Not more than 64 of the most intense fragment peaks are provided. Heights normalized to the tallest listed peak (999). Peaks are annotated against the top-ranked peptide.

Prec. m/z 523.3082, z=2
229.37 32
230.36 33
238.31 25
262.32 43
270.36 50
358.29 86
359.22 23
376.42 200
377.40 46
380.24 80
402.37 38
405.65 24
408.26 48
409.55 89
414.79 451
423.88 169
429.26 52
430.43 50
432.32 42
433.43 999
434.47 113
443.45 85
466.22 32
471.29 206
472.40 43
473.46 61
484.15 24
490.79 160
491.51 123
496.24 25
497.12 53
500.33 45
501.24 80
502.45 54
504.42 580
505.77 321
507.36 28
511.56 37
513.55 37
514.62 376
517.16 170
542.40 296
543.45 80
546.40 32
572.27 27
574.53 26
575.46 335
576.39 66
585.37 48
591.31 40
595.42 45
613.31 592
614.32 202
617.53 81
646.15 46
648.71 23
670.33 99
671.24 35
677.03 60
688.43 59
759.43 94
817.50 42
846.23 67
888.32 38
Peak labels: [(376.42, "y1 +K[+229.1629]"), (433.43, "y2 +G"), (504.42, "y3 +A"), (575.46, "y4 +A"), (817.50, "y6 +EI"), (409.55, "y6^2+"), (358.29, "b3 +VEE"), (471.29, "b4 +I"), (542.40, "b5 +A"), (613.31, "b6 +A"), (670.33, "b7 +G"), (595.42, "b6-H2O"), (585.37, "a6"), (514.62, "precursor-H2O^2+"), (359.22, "b3 isotope"), (377.40, "y1 isotope"), (434.47, "y2 isotope"), (472.40, "b4 isotope"), (543.45, "b5 isotope"), (576.39, "y4 isotope"), (614.32, "b6 isotope"), (671.24, "b7 isotope")]
Sequence: VEEIAAGK[+229.1629] (almost certain)
Modified residues: a TMT 6/10/11-plex tag on K8
Elemental formula: C43[13C]4H81N10[15N]O15
Mass error: +0.0 ppm
Intensity explained: 60%
Protein's organism: Mus musculus
Precursor neutral mass: 1044.602 Da
Residues whose order the peaks leave open: V1-E2

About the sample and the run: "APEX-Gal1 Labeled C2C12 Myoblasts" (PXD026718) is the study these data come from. The sample was taken from Mus musculus. Sample details: strain: C2C12; material: myoblast cells; treatment: APEX-galectin-1 proximity labeling; extract: streptavidin enrichment of biotinylated proteins. Digestion was done with trypsin. Spectra were recorded on Orbitrap Fusion using CID fragmentation. Fragment tolerance: 0.5 m/z.